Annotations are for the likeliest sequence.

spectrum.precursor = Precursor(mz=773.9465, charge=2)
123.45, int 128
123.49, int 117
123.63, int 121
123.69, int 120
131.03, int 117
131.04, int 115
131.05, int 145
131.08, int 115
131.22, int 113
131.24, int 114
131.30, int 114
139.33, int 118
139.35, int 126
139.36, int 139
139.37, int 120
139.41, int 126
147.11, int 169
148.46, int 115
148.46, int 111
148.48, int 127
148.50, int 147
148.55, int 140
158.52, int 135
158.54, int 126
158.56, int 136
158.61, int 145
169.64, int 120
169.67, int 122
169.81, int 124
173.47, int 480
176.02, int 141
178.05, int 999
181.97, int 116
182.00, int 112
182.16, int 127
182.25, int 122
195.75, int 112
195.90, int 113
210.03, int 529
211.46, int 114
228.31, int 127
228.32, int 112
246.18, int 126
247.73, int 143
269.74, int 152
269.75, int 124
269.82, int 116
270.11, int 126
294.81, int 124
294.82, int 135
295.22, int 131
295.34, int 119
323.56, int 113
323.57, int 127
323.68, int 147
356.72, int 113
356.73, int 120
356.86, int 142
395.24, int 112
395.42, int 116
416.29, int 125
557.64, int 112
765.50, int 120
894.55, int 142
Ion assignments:
y1 +K	147.11
y2 +V	246.18
y4 +GI	416.29
y7 +HLV	765.50
y8 +E	894.55
What it could be:
* [Gln->pyro-Glu]-QVIDTLEHLVGIVK (good)
Error: +1.2 ppm
Bonds covered: 5 of 13
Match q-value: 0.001
Organism: Kuenenia stuttgartiensis
Residues the ladder does not order: Q1-L6, H8-V10, G11-I12

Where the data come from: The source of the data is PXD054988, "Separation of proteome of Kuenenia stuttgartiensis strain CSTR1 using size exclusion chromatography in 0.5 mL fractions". Sample organism: Candidatus Kuenenia stuttgartensis. The sample: run type: fraction series; strain: CSTR1; material: cell extract; extract: size exclusion fraction F18 (0.5 mL); fraction: F18. Protein cleavage by trypsin. Fragmentation was carried out by HCD, with Orbitrap Fusion as the instrument.